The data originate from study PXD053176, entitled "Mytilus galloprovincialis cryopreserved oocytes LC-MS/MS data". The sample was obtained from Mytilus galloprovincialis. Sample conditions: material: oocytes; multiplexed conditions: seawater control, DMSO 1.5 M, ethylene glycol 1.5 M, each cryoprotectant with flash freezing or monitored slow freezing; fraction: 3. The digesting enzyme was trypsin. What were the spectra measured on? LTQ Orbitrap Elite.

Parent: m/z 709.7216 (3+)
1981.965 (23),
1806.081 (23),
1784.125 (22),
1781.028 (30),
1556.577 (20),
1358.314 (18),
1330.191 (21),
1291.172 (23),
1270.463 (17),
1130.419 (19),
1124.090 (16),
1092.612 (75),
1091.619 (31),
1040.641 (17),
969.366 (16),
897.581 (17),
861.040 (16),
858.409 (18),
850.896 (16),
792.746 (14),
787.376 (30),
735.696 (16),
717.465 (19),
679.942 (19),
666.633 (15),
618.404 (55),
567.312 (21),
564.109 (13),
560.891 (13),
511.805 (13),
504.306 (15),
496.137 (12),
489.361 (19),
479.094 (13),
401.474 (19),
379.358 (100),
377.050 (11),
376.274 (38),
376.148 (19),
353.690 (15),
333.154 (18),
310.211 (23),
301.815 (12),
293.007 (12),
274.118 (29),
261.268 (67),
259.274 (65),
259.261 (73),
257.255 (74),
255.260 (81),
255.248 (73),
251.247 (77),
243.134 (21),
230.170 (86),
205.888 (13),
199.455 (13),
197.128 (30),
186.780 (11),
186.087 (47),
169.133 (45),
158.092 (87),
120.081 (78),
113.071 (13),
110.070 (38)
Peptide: (+229.16)-GAAGADDAVAPMPGVIEK(+229.16) (0.90)
Modified residues: a TMT 6/10/11-plex tag on the N-terminus and a TMT 6/10/11-plex tag on K18
Molecular formula: C87[13C]8H157N21[15N]2O29S
Mass error: -0.8 ppm
Explained intensity: 12%
Bond coverage: 5 of 17
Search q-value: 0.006
From protein: 3-methylcrotonyl-CoA carboxylase alpha subunit (MGAL_10B020298, A0A8B6HQN1)
Species: Mytilus galloprovincialis
Order not shown by the fragments: G1-D7, V9-G14, I16-E17
Fragment assignments: 230.17 (tag ion), 618.40 (y3), 376.27 (y1), 787.38 (b7), 717.47 (y4), 858.41 (b8)